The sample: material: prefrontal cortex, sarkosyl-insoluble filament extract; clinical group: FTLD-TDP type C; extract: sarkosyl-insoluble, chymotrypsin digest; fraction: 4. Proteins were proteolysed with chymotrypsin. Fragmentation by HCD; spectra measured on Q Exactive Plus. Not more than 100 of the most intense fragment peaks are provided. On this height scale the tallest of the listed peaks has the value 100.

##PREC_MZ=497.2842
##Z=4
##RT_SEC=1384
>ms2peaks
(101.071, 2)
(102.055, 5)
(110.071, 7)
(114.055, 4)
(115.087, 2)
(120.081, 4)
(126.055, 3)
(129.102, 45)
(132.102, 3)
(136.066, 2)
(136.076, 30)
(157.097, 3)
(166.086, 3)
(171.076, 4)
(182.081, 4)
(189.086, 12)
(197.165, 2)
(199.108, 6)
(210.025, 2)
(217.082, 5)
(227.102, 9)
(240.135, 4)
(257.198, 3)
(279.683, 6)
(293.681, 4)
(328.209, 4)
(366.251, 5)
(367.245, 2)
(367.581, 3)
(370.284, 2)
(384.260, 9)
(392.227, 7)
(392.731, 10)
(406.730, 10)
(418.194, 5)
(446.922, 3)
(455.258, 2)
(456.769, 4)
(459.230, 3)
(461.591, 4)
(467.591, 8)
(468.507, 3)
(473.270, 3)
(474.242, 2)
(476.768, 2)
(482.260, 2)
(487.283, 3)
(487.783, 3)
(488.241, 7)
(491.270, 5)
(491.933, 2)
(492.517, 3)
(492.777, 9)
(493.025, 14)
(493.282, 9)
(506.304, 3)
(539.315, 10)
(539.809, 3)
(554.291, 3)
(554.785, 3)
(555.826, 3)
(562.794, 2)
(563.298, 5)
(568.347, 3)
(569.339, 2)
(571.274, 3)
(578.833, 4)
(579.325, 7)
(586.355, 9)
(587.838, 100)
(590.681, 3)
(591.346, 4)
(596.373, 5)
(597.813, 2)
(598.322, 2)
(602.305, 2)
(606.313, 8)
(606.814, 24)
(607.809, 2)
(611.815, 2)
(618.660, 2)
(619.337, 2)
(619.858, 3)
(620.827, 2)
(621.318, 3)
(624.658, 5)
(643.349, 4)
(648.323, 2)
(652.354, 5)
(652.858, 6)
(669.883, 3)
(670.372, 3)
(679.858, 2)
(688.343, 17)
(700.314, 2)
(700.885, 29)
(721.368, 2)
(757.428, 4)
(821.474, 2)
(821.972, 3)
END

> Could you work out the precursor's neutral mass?
1985.108 Da, from (m/z − 1.00728) × 4.

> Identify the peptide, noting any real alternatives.
1. SEKKIPEPSPVTRRKAY | 0.99

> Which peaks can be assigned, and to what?
102.055 is E immonium, 136.076 is Y immonium, 182.081 is y1, 189.086 is a2, 199.108 is int(PE-CO), 217.082 is b2, 227.102 is int(PE), 257.198 is int(KK), 293.681 is b5^2, 370.284 is int(KKI), 392.227 is y10^3, 406.730 is b7^2, 455.258 is b8^2, 467.591 is y12^3, 473.270 is b4, 482.260 is int(PSPVT), 487.283 is y8-NH3^2, 487.783 is y8-NH3^2 isotope, 492.777 is parent-H2O^4, 493.025 is parent-NH3^4, 539.315 is y9^2, 568.347 is b5-H2O, 578.833 is y10-H2O^2, 579.325 is y10-NH3^2, 586.355 is b5, 587.838 is y10^2, 590.681 is y15^3, 643.349 is y11-H2O^2, 652.354 is y11^2, 652.858 is y11^2 isotope, 700.885 is y12^2, 757.428 is y13^2, 821.474 is y14^2, 821.972 is y14^2 isotope

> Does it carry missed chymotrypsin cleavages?
Count: 0.

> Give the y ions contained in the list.
y1, y9, y10, y11, y12, y13, y14 and y15.